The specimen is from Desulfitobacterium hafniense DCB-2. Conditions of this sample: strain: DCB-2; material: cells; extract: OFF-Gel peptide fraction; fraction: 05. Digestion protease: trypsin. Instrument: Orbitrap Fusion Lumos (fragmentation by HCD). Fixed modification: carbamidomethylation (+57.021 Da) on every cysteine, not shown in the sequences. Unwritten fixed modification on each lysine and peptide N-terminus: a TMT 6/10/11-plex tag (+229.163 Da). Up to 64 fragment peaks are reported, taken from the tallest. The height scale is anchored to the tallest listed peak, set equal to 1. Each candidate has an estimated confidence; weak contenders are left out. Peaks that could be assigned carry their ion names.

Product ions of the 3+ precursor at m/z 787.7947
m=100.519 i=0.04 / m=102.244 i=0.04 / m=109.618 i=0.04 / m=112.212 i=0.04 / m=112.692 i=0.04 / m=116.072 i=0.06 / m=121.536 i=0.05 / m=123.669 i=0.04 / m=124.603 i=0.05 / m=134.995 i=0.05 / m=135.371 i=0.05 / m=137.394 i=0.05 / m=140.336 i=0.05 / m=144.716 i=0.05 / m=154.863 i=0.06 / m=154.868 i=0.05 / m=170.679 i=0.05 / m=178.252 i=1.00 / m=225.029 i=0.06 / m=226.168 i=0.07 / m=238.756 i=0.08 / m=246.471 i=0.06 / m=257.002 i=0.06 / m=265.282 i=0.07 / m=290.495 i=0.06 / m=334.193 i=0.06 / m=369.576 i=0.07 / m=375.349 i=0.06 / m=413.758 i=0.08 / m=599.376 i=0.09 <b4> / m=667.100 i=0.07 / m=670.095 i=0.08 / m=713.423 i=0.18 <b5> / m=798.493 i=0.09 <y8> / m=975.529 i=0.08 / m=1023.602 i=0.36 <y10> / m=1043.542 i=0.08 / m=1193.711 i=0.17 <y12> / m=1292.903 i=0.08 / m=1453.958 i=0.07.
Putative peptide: GALQNLENVGLPQALTGPIAR
Confidence: 0.90
Next best: none found
Modified residues: only the fixed ones
Calculated mass: 2360.3379 Da
Error: +10.3 ppm
Share of listed intensity explained: 23%
Bond coverage: 5 of 20
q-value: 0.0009
Source protein: NAD-dependent glycerol-3-phosphate dehydrogenase domain protein (Dhaf_0154, B8FZD9)
Precursor neutral mass: 2360.362 Da
Residues the ladder does not order: G1-Q4, L6-V9, G10-L11, P12-Q13, A14-R21